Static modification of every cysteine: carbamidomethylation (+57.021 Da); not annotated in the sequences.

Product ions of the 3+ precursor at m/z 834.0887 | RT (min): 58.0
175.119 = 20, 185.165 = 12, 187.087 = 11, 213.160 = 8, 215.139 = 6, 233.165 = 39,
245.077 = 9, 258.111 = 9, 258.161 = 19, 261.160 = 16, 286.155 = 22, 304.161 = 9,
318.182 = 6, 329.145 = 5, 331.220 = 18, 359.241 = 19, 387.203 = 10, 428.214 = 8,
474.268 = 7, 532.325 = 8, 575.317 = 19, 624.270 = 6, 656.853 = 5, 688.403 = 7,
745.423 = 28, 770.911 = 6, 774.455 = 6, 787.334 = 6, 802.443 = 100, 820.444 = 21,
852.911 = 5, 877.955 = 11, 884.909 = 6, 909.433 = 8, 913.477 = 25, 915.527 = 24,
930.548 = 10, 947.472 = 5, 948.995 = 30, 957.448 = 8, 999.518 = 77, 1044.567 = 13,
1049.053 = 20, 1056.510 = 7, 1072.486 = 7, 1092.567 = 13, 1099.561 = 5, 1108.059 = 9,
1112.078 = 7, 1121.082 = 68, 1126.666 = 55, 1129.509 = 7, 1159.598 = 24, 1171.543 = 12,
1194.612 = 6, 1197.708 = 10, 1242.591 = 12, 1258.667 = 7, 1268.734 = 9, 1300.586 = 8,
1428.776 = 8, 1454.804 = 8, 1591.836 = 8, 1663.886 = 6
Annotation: 802.443 (y8), 745.423 (y7), 915.527 (y9), 1159.598 (y11), 286.155 (b2), 175.119 (y1), 258.161 (a2), 575.317 (y5), 359.241 (y3), 1044.567 (y10), 1242.591 (b12), 387.203 (b3), 1108.059 (y22++), 258.111 (int(ADA)), 1591.836 (y15), 1428.776 (y14), 688.403 (y6), 1129.509 (b11), 1258.667 (y12), 474.268 (y4), 1072.486 (b10)
Proposed peptide: VWTGADAHAYGLVDELGGLTDALR
Probability correct: 0.99
Other candidates: none
Elemental formula: C111H170N30O36
Monoisotopic mass: 2499.2394 Da
Precursor error: +1.9 ppm
From protein: Endopeptidase IV (Protease IV, signal peptide peptidase) (sppA, Q0RCG7)
Position in protein: 610-633
Order not shown by the fragments: V1-W2, G4-A9, A22-L23

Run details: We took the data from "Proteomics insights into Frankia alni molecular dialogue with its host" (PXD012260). Sample organism: Frankia alni ACN14a. Experimental condition: strain: ACN14a. The sample was digested using trypsin. What were the spectra measured on? Q Exactive.